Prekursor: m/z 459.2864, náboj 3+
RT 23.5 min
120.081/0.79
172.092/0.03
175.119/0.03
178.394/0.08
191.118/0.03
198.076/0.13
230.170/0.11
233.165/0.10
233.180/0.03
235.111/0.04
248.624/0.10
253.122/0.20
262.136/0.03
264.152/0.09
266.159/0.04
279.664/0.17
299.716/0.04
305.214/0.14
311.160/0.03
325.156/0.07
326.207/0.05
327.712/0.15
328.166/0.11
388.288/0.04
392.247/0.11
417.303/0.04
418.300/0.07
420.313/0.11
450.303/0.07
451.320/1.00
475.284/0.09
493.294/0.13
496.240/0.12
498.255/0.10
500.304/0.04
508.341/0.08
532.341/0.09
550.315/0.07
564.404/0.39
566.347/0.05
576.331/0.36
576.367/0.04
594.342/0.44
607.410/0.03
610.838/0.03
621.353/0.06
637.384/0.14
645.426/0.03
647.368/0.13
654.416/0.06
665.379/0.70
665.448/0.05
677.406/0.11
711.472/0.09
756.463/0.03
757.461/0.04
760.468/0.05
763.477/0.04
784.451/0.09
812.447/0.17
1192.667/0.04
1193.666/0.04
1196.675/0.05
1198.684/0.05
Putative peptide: [TMTpro]-STTAFLK[TMTpro]
ID confidence: almost certain, 98%
PTMs: a TMTpro tag on the N-terminus and a TMTpro tag on K7
Theoretical neutral mass: 1374.8368 Da
Share of listed intensity explained: 60%
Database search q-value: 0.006
From protein: Mitochondrial import inner membrane translocase subunit TIM14 (PAM18, Q07914)
Precursor neutral mass: 1374.837 Da
Order not shown by the fragments: none
Matched peaks: imm(F) = 120.081 | whole tag = 305.214 | b1 = 392.247 | y1 = 451.320 | b2-H2O = 475.284 | b2 = 493.294 | y2 = 564.404 | a3 = 566.347 | b3-H2O = 576.331 | b3 = 594.342 | a4 = 637.384 | b4-H2O = 647.368 | b4 = 665.379 | y3 = 711.472 | a5 = 784.451 | b5 = 812.447

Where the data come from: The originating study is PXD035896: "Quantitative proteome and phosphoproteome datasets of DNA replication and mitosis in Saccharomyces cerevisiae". Species: Saccharomyces cerevisiae. Experimental condition: strain: W303; material: cells; genotype: wild type; medium: YEPD (yeast extract, peptone, glucose); method: TMT isobaric labelling. Proteolytic enzyme: trypsin. How were the ions fragmented? By HCD.